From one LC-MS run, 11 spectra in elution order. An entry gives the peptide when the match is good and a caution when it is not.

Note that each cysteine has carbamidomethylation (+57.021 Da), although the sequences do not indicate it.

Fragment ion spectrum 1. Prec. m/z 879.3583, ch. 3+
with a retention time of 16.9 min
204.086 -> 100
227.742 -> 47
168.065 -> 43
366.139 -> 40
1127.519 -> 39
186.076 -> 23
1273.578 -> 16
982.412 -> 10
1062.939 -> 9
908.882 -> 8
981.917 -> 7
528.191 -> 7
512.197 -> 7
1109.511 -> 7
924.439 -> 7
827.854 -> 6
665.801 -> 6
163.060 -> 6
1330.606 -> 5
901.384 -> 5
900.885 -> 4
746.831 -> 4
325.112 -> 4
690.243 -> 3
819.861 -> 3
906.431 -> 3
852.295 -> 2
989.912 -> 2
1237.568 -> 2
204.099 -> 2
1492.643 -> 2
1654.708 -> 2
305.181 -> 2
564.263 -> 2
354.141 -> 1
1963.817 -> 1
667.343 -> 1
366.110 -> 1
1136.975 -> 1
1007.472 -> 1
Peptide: EQNFTSAK with an N-glycan of about 1712 Da, composition not settled (90%)
Fragment assignments: y3 305.181, y6 667.343, b3-H2O 354.141, ox HexNAc-2H2O 168.065, ox HexNAc-H2O 186.076, ox HexNAc 204.086, ox HexHexNAc 366.139, ox HexHexNAcFuc 512.197, ox Hex2HexNAc 528.191, Y1++ 564.263, Y2++ 665.801, Y3++ 746.831, Y4++ 827.854, Y5++ 908.882, Y0 924.439, Y1 1127.519, Y1+Fuc 1273.578, Y2 1330.606, Y3 1492.643, Y4 1654.708

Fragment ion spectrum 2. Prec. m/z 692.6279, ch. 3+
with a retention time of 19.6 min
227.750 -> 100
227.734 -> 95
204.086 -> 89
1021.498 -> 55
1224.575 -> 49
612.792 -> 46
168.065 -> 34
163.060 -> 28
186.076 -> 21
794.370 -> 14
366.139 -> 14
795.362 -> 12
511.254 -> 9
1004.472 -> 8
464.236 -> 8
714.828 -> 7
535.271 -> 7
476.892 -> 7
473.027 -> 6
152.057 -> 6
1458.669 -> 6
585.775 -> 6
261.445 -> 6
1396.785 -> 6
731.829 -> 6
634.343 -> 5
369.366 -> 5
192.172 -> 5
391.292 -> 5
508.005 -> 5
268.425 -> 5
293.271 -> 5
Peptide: N(HexNAc2Hex4)ICVATSEK (90%)
Modified residues: an N-glycan of composition HexNAc2Hex4 on N1 | Chemical formula: C81H138N14O46S | Backbone bonds with an ion: 4 of 8 | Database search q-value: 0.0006 | Residues the ladder does not order: N1-I2, T6-K9
Fragment assignments: y4 464.236, y5 535.271, y6 634.343, y7 794.370, ox HexNAc-2H2O 168.065, ox HexNAc-H2O 186.076, ox HexNAc 204.086, ox HexHexNAc 366.139, Y0++ 511.254, Y1++ 612.792, Y3++ 795.362, Y0 1021.498, Y1 1224.575

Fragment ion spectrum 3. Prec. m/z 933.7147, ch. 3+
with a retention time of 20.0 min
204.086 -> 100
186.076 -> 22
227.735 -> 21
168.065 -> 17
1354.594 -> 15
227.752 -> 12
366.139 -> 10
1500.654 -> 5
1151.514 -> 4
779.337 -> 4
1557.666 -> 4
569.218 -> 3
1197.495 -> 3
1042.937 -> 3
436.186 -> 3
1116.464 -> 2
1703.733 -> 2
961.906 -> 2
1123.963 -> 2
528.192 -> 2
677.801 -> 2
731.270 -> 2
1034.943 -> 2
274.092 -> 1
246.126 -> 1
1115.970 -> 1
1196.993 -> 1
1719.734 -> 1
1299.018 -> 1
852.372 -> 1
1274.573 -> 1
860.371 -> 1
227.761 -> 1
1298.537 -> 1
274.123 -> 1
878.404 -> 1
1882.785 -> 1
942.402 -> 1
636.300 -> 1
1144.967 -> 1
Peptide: CIN(HexNAc5Hex3Fuc1)QSICEK (90%)
Modified residues: an N-glycan of composition HexNAc5Hex3Fuc1 on N3 | Chemical formula: C109H183N19O61S2 | Backbone bonds with an ion: 3 of 8 | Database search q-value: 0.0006 | Residues the ladder does not order: C1-I2, N3-Q4, S5-I6, C7-K9
Fragment assignments: y3 436.186, y5 636.300, y7 878.404, b2 274.123, a2 246.126, ox HexNAc-2H2O 168.065, ox HexNAc-H2O 186.076, ox HexNAc 204.086, ox HexHexNAc 366.139, ox Hex2HexNAc 528.192, Y1++ 677.801, Y2++ 779.337, Y2+Fuc++ 852.372, Y3++ 860.371, Y0 1151.514, Y1 1354.594, Y1+Fuc 1500.654, Y2 1557.666, Y2+Fuc 1703.733, Y3 1719.734

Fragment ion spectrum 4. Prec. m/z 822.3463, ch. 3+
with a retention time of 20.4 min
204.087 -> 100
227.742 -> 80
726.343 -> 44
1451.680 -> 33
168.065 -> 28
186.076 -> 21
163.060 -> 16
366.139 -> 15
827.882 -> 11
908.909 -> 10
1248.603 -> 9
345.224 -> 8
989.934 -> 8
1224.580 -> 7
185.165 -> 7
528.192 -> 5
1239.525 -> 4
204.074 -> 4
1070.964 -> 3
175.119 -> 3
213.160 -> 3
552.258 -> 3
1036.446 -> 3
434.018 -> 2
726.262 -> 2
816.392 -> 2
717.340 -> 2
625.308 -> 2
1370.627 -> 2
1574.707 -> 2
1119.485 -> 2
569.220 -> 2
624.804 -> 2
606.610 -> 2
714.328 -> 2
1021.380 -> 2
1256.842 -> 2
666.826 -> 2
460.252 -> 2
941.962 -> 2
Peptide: IVSNNCTDGLR, carrying an N-glycan of composition HexNAc2Hex5 (+1216.423 Da) at an undetermined site (90%)
Fragment assignments: y1 175.119, y3 345.224, y4 460.252, y9 1036.446, b2 213.160, a2 185.165, ox HexNAc-2H2O 168.065, ox HexNAc-H2O 186.076, ox HexNAc 204.087, ox HexHexNAc 366.139, ox Hex2HexNAc 528.192, Y2+++ 552.258, Y0++ 624.804, Y1++ 726.343, Y2++ 827.882, Y3++ 908.909, Y4++ 989.934, Y5++ 1070.964, Y0 1248.603, Y1 1451.680, Y0++ 13C 625.308

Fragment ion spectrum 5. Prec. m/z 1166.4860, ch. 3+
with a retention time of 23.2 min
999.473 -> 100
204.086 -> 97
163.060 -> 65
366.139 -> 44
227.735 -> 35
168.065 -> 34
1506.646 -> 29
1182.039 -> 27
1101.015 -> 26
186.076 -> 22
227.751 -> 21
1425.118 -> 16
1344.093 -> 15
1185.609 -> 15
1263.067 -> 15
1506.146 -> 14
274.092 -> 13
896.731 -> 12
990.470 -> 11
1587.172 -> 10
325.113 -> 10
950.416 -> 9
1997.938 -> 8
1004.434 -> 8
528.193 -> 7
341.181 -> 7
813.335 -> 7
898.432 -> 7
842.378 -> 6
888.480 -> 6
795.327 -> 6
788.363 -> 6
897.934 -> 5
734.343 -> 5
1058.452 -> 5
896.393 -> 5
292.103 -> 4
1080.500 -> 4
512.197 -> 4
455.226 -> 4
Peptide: unidentified

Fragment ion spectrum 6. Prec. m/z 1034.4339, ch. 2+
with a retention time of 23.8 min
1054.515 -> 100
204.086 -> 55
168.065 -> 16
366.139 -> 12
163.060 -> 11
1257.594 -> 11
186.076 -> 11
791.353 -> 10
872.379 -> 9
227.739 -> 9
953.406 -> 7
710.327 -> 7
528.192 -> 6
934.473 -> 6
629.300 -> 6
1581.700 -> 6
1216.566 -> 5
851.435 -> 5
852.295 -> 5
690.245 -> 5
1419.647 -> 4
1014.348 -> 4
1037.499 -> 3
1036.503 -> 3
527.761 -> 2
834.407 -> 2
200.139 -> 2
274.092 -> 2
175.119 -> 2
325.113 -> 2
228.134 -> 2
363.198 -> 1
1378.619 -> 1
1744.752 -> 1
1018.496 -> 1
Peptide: NLN(HexNAc2Hex5)FSTR (90%)
Modified residues: an N-glycan of composition HexNAc2Hex5 on N3 | Chemical formula: C82H134N14O47 | Backbone bonds with an ion: 3 of 6 | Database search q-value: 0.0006 | Residues the ladder does not order: N1-L2, N3-F4, S5-T6
Fragment assignments: y1 175.119, y3 363.198, b2 228.134, a2 200.139, ox HexNAc-2H2O 168.065, ox HexNAc-H2O 186.076, ox HexNAc 204.086, ox HexHexNAc 366.139, Y1++ 527.761, ox Hex2HexNAc 528.192, Y2++ 629.300, Y3++ 710.327, Y4++ 791.353, Y0 851.435, Y5++ 872.379, Y1 1054.515, Y2 1257.594, Y3 1419.647, Y4 1581.700

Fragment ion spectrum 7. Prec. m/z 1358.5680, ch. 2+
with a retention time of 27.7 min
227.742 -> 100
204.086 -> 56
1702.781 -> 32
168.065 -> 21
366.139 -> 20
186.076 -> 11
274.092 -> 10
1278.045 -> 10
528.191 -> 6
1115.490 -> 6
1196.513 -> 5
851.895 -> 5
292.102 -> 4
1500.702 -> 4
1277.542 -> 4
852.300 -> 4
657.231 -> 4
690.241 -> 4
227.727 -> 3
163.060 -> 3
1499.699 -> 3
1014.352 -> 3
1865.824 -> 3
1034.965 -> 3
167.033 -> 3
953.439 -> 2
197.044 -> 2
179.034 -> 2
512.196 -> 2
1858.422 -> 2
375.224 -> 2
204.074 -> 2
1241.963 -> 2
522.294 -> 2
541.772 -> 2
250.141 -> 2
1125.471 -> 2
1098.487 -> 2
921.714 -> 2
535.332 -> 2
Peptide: unidentified

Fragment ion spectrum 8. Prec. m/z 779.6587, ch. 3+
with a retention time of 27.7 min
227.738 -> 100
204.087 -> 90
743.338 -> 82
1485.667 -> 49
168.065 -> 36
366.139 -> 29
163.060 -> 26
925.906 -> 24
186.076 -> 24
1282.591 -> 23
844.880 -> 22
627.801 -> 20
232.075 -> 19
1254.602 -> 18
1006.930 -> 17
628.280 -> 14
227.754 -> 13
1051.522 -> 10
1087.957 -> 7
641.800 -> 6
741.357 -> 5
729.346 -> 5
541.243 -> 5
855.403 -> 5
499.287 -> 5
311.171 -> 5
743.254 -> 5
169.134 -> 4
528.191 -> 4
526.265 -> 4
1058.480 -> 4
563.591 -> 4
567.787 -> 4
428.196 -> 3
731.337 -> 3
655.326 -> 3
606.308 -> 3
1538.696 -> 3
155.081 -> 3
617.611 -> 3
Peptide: CAPVN(HexNAc2Hex4)ISCYAK (90%)
Modified residues: an N-glycan of composition HexNAc2Hex4 on N5 | Chemical formula: C94H153N17O47S2 | Backbone bonds with an ion: 5 of 10 | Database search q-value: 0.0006 | Residues the ladder does not order: C1-A2, P3-V4, C8-K11
Fragment assignments: y4 541.243, y5 628.280, y6 741.357, y7 855.403, y9 1051.522, y9++ 526.265, b2 232.075, b4 428.196, b6 655.326, ox HexNAc-2H2O 168.065, ox HexNAc-H2O 186.076, ox HexNAc 204.087, ox HexHexNAc 366.139, ox Hex2HexNAc 528.191, Y2+++ 563.591, Y3+++ 617.611, Y0++ 641.800, Y1++ 743.338, Y2++ 844.880, Y3++ 925.906, Y4++ 1006.930, Y5++ 1087.957, Y0 1282.591, Y1 1485.667, internal-PVN 311.171

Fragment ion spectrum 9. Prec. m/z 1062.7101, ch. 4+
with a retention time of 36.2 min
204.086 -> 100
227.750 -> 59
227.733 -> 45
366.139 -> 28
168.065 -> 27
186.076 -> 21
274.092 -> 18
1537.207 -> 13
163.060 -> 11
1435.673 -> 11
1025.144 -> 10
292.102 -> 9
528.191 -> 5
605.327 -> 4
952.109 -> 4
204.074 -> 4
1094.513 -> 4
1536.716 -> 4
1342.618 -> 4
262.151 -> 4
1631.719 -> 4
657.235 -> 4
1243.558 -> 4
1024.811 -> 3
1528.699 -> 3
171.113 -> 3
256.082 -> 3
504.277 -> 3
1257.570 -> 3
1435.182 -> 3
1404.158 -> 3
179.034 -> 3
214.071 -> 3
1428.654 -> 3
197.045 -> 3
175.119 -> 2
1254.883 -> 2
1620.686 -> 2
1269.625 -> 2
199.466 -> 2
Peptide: GIASLTM(ox)DTHEAVVGNYTCEVTELSR with an N-glycan of about 1378 Da, composition not settled (90%)
Fragment assignments: y1 175.119, y2 262.151, y4 504.277, y5 605.327, y9 1094.513, y10 1257.570, y12 1428.654, b2 171.113, b12 1243.558, b13 1342.618, ox HexNAc-2H2O 168.065, ox HexNAc-H2O 186.076, ox HexNAc 204.086, ox HexHexNAc 366.139, ox Hex2HexNAc 528.191, Y1+++ 1024.811, Y0++ 1435.182, Y1++ 1536.716, Y1+++ 13C 1025.144, Y1++ 13C 1537.207

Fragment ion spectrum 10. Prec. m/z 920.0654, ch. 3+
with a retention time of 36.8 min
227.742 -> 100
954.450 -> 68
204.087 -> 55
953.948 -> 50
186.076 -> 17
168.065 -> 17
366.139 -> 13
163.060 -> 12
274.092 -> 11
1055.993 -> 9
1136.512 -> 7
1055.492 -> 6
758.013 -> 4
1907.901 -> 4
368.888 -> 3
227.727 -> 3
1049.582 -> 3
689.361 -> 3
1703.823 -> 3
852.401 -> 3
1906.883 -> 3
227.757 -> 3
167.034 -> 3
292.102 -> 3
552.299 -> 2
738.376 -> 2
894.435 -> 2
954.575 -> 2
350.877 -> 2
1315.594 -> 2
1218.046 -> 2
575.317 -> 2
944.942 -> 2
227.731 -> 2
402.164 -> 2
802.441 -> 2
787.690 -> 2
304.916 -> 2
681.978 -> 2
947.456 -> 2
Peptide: DNATEEEILHYLEK plus an N-glycan near 1054 Da; its composition is open (90%)
Fragment assignments: y4 552.299, y5 689.361, y6 802.441, b4 402.164, b11 1315.594, ox HexNAc-2H2O 168.065, ox HexNAc-H2O 186.076, ox HexNAc 204.087, ox HexHexNAc 366.139, Y3+++ 758.013, Y0++ 852.401, Y1++ 953.948, Y2++ 1055.492, Y3++ 1136.512, Y0 1703.823, Y1 1906.883, Y1++ 13C 954.450, Y2++ 13C 1055.993, Y1 13C 1907.901

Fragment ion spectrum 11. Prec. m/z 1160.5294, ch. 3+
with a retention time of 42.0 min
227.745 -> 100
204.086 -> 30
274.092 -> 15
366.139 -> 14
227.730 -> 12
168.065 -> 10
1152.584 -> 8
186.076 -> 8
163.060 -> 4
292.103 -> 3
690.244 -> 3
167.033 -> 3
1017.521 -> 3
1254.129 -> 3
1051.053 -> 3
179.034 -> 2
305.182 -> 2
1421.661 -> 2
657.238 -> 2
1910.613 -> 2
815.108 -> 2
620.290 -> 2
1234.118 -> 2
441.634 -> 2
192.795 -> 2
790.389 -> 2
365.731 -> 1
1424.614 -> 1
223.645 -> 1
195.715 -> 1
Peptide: no reliable match

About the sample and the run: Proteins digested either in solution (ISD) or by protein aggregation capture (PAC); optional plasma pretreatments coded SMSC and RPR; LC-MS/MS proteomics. Proteins were subjected to digestion with trypsin. Peptide fragmentation: HCD.